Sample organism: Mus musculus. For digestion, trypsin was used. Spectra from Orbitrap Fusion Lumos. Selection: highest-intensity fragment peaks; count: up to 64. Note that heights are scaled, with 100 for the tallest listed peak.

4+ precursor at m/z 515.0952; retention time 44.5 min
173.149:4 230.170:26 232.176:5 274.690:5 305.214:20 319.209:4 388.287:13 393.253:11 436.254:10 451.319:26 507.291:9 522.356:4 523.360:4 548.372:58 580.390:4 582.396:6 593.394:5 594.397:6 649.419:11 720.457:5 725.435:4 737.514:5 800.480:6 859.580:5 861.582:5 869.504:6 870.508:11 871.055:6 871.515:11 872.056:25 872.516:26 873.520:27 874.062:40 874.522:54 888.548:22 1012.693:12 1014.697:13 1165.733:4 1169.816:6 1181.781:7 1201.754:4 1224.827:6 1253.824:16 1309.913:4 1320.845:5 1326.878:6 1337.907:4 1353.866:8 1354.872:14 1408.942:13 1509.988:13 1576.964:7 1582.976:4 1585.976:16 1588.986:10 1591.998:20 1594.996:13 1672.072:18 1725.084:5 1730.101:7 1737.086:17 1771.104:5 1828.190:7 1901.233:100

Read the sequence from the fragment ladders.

The precursor is at m/z 515.0952, its charge is 4+, and its neutral mass is 2056.352 Da.

Here is the y series, read from the C-terminus and starting from water plus a proton (19.018):
y1 451.319: +432.301 = K(+304.21)
y2 548.372: +97.053 = P
y3 649.419: +101.047 = T
y4 720.457: +71.038 = A
y6 888.548: +168.091 = a gap that may be A + P (this step gives no order)
y7 1320.845: +432.297 = K(+304.21)
MH+ exceeds the last y ion by 736.51, corresponding to K(+304.21) with the terminal +304.21

Here is the b series, read from the N-terminus and starting from a proton (1.007):
b1 737.514: +736.507 = K(+304.21) with the terminal +304.21
b2 1169.816: +432.302 = K(+304.21)
b4 1337.907: +168.091 = a gap that may be A + P (this step gives no order)
b5 1408.942: +71.035 = A
b6 1509.988: +101.046 = T
Mass difference, last b ion to MH+ minus H2O: 529.36 = a gap that may be K(+304.21) + P (this step gives no order)

These steps get as far as [TMTpro]-K[TMTpro]K[TMTpro]<gap 168.091>ATPK[TMTpro], leaving the gaps open.

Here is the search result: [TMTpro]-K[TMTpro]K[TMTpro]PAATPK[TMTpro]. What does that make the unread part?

PA weighs 168.090, for the gap of 168.091.
Whole peptide: calculated 2056.351 Da, measured 2056.352.

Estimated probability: 0.99
Peaks accounted for: y2+ (548.372); y1+ (451.319); y6+ (888.548); tag ion (305.214); b6+ (1509.988); b5+ (1408.942); y6-NH3+ (871.515); y3+ (649.419); b2+ (1169.816); b1+ (737.514); y4+ (720.457); y7+ (1320.845); y2++ (274.690); b4+ (1337.907); a4+ (1309.913)